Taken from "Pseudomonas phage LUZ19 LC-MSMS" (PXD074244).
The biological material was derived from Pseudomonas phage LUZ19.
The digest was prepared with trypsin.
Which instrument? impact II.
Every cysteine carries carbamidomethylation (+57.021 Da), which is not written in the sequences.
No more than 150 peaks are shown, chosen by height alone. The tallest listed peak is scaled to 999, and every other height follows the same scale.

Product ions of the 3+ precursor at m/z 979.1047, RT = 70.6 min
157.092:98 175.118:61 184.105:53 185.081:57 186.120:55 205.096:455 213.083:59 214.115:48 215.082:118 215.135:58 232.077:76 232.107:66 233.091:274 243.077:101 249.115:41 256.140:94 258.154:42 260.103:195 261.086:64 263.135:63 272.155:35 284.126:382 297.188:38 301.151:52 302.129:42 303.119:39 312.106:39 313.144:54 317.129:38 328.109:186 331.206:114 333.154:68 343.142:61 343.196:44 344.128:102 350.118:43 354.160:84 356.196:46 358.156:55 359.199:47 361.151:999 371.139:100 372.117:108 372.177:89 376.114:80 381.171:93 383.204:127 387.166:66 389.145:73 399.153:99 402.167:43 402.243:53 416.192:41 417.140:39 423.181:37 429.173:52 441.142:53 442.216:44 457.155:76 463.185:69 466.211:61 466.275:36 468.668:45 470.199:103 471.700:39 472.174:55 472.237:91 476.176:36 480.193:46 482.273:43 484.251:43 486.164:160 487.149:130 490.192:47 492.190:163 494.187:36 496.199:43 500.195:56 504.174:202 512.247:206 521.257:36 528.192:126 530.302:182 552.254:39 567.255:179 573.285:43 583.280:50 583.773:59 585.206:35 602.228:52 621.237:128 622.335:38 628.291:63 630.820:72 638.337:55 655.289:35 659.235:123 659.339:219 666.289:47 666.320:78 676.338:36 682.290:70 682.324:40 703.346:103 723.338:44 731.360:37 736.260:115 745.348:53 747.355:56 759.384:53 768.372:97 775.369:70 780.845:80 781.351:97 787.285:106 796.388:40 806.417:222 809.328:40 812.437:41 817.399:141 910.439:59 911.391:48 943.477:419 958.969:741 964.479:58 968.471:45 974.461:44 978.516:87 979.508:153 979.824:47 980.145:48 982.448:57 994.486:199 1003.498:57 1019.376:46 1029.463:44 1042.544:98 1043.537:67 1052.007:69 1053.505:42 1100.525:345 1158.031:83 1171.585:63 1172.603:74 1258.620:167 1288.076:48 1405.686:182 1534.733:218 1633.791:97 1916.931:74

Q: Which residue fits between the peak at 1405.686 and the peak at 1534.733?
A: Gap of 129.047 observed, consistent with residue mass 129.043 for glutamate (E).

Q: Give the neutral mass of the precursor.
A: 2934.292 Da; that is (m/z − 1.00728) times 3.

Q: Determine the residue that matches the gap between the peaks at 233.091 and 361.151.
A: Measured gap 128.060 versus residue mass 128.059: a match to glutamine (Q).

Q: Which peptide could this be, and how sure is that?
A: TMQMEDPDAPWVEFSEVHFEQAGVR
Confidence in the match: very high, 99%

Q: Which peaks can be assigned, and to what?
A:
y1: 175.118
a2: 205.096
b2-H2O: 215.082
b2: 233.091
int(MQ): 260.103
y3: 331.206
a3: 333.154
b3-H2O: 343.142
b3-NH3: 344.128
b3: 361.151
int(QME-H2O): 371.139
int(MED): 376.114
int(PWV): 383.204
int(QME): 389.145
int(DPDA): 399.153
y4: 402.243
int(EDPD): 457.155
int(DAPW): 470.199
y8 2+: 472.237
b4: 492.190
int(QMED): 504.174
int(PWVE): 512.247
y5: 530.302
int(PDAPW): 567.255
b5: 621.237
y6: 659.339
int(PDAPWV): 666.320
y12 2+: 703.346
b6: 736.260
y7: 806.417
y14 2+: 817.399
y15 2+: 910.439
y8: 943.477
y16 2+: 958.969
y17 2+: 994.486
b9: 1019.376
y9: 1042.544
y18 2+: 1052.007
y19 2+: 1100.525
y20 2+: 1158.031
y10: 1171.585
y11: 1258.620
y22 2+: 1288.076
y12: 1405.686
y13: 1534.733
y14: 1633.791
y16: 1916.931

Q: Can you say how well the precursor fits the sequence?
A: The theoretical value, m/z 979.1057, yields a relative error of -1.0 ppm.

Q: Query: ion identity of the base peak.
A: m/z 361.151 is due to b3, that is, the first 3 residues (TMQ), charge 1+.

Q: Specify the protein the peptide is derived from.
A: Phage particle protein (gp38, A9J7C7), residues 179 to 203.

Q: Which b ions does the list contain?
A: b2, b3, b4, b5, b6 and b9.